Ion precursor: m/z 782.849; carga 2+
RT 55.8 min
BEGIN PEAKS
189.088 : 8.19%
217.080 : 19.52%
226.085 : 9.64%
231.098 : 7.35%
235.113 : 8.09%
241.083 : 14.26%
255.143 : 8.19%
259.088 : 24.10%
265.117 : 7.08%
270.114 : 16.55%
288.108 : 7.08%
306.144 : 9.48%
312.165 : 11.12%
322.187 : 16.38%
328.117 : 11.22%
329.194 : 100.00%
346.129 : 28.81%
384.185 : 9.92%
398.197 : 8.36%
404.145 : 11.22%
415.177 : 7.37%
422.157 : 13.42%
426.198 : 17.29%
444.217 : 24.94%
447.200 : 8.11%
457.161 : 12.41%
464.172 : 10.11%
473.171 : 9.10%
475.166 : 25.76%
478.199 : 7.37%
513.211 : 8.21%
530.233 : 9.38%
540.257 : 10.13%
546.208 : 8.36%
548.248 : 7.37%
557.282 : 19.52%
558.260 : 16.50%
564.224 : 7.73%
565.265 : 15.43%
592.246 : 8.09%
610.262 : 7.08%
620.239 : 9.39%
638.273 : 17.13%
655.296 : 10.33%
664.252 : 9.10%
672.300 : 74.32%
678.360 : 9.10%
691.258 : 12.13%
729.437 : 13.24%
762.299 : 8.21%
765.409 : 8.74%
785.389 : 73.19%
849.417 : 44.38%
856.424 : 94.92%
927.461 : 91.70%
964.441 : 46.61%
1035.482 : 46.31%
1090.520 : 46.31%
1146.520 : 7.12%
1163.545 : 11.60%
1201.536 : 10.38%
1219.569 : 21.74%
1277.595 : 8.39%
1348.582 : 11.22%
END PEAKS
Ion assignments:
y2: 322.187
y4: 565.265
y5: 678.360
y7: 849.417
y8: 964.441
y9: 1035.482
y10: 1163.545
y11: 1277.595
y4-NH3: 548.248
y10-NH3: 1146.520
b3-H2O: 270.114
Candidate: ASENQADGNINEFR
Match probability: 0.70
Lower-ranked matches: ASENQADGNLNEFR (0.25)
Leucine and isoleucine cannot be told apart here.

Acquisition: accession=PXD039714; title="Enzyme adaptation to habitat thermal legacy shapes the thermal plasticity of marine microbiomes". Native proteomes of marine sediment microbial communities from sites along a latitudinal temperature gradient were analysed by shotgun proteomics. The study asks whether enzyme thermal adaptation to habitat temperature (mean annual temperature and variability) explains microbiome thermal plasticity. Sample details: organism: marine sediment microbial community; material: marine sediment proteome. Protein cleavage by trypsin. MS instrument: TripleTOF 5600.